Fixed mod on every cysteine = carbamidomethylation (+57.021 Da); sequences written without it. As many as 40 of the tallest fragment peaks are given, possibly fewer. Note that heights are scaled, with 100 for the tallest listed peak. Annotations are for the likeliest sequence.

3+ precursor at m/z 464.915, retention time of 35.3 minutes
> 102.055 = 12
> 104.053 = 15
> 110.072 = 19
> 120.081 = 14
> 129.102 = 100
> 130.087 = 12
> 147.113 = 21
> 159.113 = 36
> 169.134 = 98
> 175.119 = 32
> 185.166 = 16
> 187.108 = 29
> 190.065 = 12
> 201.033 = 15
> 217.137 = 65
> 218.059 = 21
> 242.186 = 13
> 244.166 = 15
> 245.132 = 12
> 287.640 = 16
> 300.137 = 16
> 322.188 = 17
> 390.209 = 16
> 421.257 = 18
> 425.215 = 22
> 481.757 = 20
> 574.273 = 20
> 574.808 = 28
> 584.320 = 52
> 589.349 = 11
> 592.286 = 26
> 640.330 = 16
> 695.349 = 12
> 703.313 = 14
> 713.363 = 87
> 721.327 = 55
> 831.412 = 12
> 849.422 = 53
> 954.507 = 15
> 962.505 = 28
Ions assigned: 175.119 y1 +R | 390.209 y4 +GTG | 592.286 y5 +W[Oxidation] | 721.327 y6 +E | 849.422 y7 +K | 425.215 y7(2+) | 962.505 y8 +I | 481.757 y8(2+) | 574.808 y10(2+) +SV | 640.330 y11(2+) +M | 245.132 b2 +IM | 574.273 y5-18 | 287.640 y5-18(2+) | 703.313 y6-18 | 831.412 y7-18 | 217.137 a2 | 159.113 internal SV-28 | 187.108 internal SV | 242.186 internal IK | 102.055 Imm-E | 104.053 Imm-M
Interpretation: IMSVIKEW[Oxidation]GTGR
Confidence: probable, 90%
Intensity explained: 49%; Source protein: Sarcoplasmic/endoplasmic reticulum calcium ATPase 1 (Atp2a1, Q8R429); Location: 545-556; Species: Mus musculus; Measured neutral mass: 1391.723 Da; Residues the ladder does not order: S3-V4, G9-G11

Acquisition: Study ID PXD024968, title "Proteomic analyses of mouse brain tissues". Sampled organism(s): Mus musculus. The peptides result from digestion with trypsin. MS2 spectra: HCD, acquired on Q Exactive HF.